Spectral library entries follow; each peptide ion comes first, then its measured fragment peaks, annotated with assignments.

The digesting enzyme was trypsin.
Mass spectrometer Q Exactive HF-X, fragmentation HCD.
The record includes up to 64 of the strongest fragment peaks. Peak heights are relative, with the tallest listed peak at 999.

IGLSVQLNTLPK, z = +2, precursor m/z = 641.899
[
#1 120.0823;109
#2 129.1040;109 <y1-H2O>
#3 136.0776;182
#4 143.1197;198 <a2>
#5 147.1147;142 <y1>
#6 159.1149;111 <int SV-CO>
#7 171.1149;516 <b2>
#8 173.1307;109 <int LS-CO>
#9 187.1097;66 <int SV>
#10 199.1831;157
#11 201.1261;191 <int LS>
#12 226.1577;103 <y2-H2O>
#13 227.1786;184
#14 228.1371;66 <int VQ>
#15 239.1775;95
#16 240.1366;86 <int GLS-H2O>
#17 244.1687;999 <y2>
#18 249.1629;68
#19 258.1477;170 <int GLS>
#20 262.1546;86
#21 282.1844;152
#22 284.2005;205 <b3>
#23 300.9253;72
#24 311.1751;57
#25 311.2124;55
#26 315.1699;65 <int SVQ>
#27 317.2214;55
#28 339.2071;347
#29 353.2227;217 <b4-H2O>
#30 357.2121;71
#31 357.2588;100
#32 371.2344;116 <b4>
#33 390.2442;56
#34 442.3023;60
#35 452.2921;61 <b5-H2O>
#36 456.7860;72 <y8++>
#37 458.3043;74 <y4>
#38 529.3085;72
#39 552.3175;64
#40 570.3290;78
#41 572.3472;251 <y5>
#42 592.2786;55
#43 625.3385;56
#44 632.8900;60 <p-H2O++>
#45 685.4327;381 <y6>
#46 715.3959;126
#47 778.3500;133
#48 779.3580;189
#49 786.4343;100
#50 795.4811;68 <y7-H2O>
#51 796.4653;147 <y7-NH3>
#52 799.4791;59
#53 813.4917;673 <y7>
#54 818.4708;70
#55 819.4804;93
#56 892.4427;109
#57 908.5267;61 <b9-H2O>
#58 912.5641;360 <y8>
#59 982.5647;97 <y9-NH3>
#60 999.5958;763 <y9>
#61 1016.5298;112
#62 1055.5092;129
#63 1112.6913;95 <y10>
#64 1169.7019;345 <y11>
]
Reliability: 99%